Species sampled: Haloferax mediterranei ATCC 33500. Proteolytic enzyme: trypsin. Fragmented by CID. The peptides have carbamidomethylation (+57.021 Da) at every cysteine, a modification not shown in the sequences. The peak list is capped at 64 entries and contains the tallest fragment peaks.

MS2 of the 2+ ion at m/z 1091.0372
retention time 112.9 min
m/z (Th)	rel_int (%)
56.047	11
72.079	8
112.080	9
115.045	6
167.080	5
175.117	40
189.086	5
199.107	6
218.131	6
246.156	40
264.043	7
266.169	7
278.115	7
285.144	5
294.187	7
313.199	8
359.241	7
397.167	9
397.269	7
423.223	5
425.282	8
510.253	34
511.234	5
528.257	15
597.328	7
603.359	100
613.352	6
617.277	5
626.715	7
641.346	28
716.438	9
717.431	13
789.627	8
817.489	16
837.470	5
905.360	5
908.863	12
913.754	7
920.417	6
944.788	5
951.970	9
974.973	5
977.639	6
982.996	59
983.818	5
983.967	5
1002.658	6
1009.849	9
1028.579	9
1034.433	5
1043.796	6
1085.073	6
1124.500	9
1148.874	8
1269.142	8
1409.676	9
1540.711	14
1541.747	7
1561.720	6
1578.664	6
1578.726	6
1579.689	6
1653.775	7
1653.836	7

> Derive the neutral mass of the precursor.
2180.060 Da, from (m/z − 1.00728) × 2.

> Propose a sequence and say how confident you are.
SEPTLLMM(+15.99)DSGWTIPFIAR [near certain, 98%]

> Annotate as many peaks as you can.
y1: 175.117
a2: 189.086
int(PT): 199.107
y2: 246.156
y3: 359.241
b4-H2O: 397.167
b5-H2O: 510.253
b5: 528.257
y5: 603.359
a6: 613.352
b6: 641.346
y6: 716.438
y7: 817.489
y17^2+: 982.996
b9: 1034.433
y12: 1409.676
y13: 1540.711
b14: 1578.726
y14: 1653.836